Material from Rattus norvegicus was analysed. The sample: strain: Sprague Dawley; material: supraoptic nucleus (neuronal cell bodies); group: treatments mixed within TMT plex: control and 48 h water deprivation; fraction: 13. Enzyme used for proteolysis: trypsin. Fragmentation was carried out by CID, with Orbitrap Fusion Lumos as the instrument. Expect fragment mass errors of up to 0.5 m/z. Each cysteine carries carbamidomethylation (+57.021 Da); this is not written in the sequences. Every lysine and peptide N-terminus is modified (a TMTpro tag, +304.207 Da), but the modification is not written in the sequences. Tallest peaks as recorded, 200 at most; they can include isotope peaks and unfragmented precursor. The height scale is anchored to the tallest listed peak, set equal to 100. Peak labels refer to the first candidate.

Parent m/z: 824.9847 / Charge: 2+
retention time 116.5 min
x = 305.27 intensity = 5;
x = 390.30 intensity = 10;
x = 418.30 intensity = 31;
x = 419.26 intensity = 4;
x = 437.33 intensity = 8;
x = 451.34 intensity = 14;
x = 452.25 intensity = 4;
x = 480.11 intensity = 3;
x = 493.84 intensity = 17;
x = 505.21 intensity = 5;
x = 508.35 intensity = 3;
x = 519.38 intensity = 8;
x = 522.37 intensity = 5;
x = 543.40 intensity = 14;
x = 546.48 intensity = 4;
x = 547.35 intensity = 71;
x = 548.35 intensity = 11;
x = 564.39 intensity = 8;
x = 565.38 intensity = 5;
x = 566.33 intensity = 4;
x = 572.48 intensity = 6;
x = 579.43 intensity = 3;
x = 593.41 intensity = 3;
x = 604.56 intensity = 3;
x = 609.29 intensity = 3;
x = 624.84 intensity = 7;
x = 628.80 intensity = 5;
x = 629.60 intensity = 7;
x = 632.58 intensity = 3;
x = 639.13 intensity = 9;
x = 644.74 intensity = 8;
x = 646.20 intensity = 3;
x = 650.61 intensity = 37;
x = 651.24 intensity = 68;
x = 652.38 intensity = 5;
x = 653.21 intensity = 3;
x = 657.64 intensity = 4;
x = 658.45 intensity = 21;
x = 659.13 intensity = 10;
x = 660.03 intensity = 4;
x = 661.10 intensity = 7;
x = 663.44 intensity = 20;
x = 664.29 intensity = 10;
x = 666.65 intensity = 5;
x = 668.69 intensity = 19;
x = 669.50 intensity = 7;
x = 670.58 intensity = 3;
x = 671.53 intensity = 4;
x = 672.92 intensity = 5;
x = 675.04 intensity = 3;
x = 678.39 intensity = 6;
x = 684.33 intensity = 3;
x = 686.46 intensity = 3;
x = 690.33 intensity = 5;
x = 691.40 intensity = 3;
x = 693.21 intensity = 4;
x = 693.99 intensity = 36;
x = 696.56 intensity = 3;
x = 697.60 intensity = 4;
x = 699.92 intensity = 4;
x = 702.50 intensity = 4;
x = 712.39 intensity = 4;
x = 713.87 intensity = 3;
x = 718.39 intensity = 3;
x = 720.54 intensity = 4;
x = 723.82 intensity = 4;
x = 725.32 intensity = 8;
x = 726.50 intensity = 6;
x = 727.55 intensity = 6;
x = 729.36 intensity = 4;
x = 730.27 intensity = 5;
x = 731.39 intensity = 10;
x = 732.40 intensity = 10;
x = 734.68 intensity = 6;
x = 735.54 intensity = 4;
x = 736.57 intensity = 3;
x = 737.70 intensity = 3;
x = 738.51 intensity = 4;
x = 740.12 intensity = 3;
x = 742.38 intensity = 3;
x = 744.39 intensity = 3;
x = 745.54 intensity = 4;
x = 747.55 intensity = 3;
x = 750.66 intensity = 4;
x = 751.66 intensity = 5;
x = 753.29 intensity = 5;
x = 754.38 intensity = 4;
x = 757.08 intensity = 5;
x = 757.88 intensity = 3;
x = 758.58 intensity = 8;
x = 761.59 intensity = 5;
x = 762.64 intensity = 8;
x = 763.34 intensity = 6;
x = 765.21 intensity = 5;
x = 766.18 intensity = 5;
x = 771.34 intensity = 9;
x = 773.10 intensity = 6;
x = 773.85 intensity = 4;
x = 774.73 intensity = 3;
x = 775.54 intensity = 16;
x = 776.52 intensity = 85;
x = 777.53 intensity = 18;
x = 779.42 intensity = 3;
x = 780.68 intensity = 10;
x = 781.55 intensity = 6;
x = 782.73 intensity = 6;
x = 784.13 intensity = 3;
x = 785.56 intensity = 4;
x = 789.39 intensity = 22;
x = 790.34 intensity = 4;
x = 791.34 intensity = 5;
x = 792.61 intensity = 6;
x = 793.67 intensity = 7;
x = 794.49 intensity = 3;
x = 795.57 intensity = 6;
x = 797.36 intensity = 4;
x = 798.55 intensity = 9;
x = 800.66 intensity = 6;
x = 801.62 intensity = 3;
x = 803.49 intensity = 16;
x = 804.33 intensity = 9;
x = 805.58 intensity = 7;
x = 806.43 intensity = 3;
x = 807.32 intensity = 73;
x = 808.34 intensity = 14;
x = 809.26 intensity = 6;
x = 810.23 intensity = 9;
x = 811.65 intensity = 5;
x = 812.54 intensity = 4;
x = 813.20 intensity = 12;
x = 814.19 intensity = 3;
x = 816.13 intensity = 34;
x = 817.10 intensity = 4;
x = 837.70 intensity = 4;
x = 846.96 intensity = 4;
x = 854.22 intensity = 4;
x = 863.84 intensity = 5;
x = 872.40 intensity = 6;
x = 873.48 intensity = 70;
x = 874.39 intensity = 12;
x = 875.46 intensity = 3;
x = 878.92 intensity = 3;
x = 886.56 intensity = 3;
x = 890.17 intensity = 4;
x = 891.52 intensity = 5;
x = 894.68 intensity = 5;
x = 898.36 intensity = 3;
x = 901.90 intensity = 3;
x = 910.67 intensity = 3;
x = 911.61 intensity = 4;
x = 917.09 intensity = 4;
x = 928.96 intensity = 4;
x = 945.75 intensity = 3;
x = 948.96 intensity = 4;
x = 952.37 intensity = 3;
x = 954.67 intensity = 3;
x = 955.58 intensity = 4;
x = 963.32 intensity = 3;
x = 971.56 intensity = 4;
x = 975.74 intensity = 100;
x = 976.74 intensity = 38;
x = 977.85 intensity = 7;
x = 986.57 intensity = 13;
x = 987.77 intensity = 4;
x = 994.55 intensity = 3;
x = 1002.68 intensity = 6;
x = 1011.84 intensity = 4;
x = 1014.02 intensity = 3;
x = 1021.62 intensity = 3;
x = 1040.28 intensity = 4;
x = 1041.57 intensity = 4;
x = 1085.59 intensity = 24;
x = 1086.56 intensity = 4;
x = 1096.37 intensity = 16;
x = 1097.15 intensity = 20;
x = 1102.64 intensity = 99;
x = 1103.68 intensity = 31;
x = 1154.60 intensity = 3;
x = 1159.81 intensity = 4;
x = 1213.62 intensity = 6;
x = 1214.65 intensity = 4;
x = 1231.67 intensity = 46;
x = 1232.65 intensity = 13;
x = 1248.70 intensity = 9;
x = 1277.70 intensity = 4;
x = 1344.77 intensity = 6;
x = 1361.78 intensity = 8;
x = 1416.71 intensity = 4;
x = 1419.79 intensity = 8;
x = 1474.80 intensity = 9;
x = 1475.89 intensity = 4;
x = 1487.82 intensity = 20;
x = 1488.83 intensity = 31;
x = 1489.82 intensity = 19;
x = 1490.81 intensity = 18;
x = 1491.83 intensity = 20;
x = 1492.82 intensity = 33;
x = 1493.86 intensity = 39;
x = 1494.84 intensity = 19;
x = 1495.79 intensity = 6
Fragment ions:
564.39  y4+
663.44  y5+
776.52  y6+
891.52  y7+
1102.64  y9+
1231.67  y10+
418.30  b1+
547.35  b2+
758.58  b4+
873.48  b5+
986.57  b6+
1085.59  b7+
1248.70  b8+
1361.78  b9+
1474.80  b10+
1344.77  b9-NH3+
390.30  a1+
519.38  a2+
816.13  prec-H2O++
419.26  b1+ M+1
548.35  b2+ M+1
664.29  y5+ M+1
777.53  y6+ M+1
874.39  b5+ M+1
1086.56  b7+ M+1
1103.68  y9+ M+1
1232.65  y10+ M+1
1475.89  b10+ M+1
Potential peptides:
* LEPNDIVYLIR - secure, 99%
Modified residues: only the fixed ones
Molecular formula: C70[13C]7H126N16[15N]2O21
Mass error: +1.7 ppm
Backbone bonds with an ion: 9 of 10
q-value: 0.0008
Organism: Rattus norvegicus
Precursor neutral mass: 1647.955 Da
Residues whose order the peaks leave open: P3-N4